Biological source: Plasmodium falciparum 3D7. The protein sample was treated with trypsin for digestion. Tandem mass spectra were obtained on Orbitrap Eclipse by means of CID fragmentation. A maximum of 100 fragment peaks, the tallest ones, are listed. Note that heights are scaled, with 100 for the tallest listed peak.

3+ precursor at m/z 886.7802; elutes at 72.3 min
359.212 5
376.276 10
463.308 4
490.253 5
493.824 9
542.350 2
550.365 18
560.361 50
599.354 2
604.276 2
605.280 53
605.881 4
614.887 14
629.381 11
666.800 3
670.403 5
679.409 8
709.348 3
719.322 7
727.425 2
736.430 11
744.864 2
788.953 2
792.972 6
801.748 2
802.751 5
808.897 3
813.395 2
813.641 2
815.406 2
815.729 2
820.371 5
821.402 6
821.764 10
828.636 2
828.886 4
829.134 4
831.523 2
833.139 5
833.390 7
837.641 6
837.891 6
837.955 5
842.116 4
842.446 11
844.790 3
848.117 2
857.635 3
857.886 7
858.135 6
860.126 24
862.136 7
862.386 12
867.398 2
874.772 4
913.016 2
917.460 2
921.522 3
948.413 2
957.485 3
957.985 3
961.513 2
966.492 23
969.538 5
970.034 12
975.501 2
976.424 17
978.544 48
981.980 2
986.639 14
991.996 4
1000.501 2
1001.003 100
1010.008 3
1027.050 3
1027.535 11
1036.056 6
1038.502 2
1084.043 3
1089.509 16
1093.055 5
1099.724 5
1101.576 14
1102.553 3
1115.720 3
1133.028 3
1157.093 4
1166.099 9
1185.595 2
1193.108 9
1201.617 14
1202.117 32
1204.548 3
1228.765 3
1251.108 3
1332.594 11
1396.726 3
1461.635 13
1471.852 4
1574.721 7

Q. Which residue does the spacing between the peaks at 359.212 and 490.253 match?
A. The separation is 131.041, consistent with methionine (M) at residue mass 131.040.

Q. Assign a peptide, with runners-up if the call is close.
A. [TMT6plex]-EMDNEQINEEIK[TMT6plex]S[Phospho]PSK[TMT6plex] (near certain, 99%)

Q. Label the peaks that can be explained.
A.
b1+ 359.212
y1+ 376.276
y2+ 463.308
b2+ 490.253
y5-H3PO4++ 493.824
y3-H2O+ 542.350
y6-H3PO4++ 550.365
y3+ 560.361
y6++ 599.354
b3+ 605.280
y7-H3PO4++ 614.887
y4-H3PO4+ 629.381
y8-H3PO4++ 679.409
y4-H2O+ 709.348
b4+ 719.322
y9-H3PO4++ 736.430
y10-H3PO4++ 792.972
y12-H3PO4++ 921.522
b12-H2O++ 957.485
b12-NH3++ 957.985
y12-H2O++ 961.513
b12++ 966.492
b6+ 976.424
y13-H3PO4++ 978.544
y5-H3PO4+ 986.639
b13-H3PO4++ 1001.003
y13++ 1027.535
y14-H3PO4++ 1036.056
b7+ 1089.509
b15-H3PO4++ 1093.055
y6-H3PO4+ 1099.724
y15-H3PO4++ 1101.576
b15-H2O++ 1133.028
y7-H3PO4+ 1228.765
b9+ 1332.594
b10+ 1461.635
y9-H3PO4+ 1471.852
b11+ 1574.721